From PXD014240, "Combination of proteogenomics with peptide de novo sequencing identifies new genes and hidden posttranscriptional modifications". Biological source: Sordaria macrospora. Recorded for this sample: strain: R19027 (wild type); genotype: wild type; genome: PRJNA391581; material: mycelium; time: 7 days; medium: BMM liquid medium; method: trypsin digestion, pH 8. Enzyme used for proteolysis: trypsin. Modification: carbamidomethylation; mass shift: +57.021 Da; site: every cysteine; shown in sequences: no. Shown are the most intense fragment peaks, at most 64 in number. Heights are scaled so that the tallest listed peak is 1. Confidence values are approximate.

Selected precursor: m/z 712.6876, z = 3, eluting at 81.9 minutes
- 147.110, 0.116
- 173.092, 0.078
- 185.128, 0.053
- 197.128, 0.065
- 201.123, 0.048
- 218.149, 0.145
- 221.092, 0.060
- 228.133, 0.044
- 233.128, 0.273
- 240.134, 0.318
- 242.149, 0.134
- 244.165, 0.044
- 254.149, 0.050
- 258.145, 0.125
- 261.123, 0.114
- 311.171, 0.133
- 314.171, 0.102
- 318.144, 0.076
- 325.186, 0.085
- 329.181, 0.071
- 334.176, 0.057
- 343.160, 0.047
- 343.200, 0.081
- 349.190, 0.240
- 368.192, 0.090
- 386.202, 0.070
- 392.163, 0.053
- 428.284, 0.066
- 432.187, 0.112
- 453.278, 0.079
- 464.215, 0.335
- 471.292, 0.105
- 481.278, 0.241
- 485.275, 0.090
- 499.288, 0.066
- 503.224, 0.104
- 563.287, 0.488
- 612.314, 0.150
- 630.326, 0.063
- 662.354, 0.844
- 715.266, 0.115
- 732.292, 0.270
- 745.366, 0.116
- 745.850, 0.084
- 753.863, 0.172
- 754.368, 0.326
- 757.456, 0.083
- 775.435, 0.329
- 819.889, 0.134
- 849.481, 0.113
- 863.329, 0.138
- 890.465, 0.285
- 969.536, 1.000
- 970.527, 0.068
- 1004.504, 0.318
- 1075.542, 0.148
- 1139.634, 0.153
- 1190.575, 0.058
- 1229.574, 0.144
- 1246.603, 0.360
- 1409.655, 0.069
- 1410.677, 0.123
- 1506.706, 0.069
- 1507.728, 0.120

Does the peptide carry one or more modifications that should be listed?
No, none.

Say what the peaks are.
147.110 is y1 +K; 218.149 is y2 +A; 349.190 is y3 +M; 464.215 is y4 +D; 563.287 is y5 +V; 662.354 is y6 +V; 775.435 is y7 +I; 890.465 is y8 +D; 1004.504 is y9 +N; 1075.542 is y10 +A; 1409.655 is y13 +YGN; 1506.706 is y14 +P; 753.863 is y14++; 258.145 is b3 +GSL; 329.181 is b4 +A; 386.202 is b5 +G; 499.288 is b6 +L; 630.326 is b7 +M; 201.123 is y2-NH3; 240.134 is b3-H2O; 311.171 is b4-H2O; 368.192 is b5-H2O; 481.278 is b6-H2O; 612.314 is b7-H2O; 1229.574 is b13-NH3; 471.292 is a6; 185.128 is internal-LA; 221.092 is internal-YG; 233.128 is internal-PY-CO; 242.149 is internal-LAG; 261.123 is internal-PY; 314.171 is internal-VVD; 318.144 is internal-PYG; 343.160 is internal-NDI; 392.163 is internal-MPY; 432.187 is internal-PYGN; 503.224 is internal-PYGNA

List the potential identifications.
GSLAGLMPYGNANDIVVDMAK 99%

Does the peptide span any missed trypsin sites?
No missed sites.

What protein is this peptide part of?
TIM-barrel domain-containing protein (SMACR_01552, A0A8S9A5B7), residues 60 to 80.

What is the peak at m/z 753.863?
m/z 753.863, ion y14++, the last 14 residues (PYGNANDIVVDMAK), charge 2+.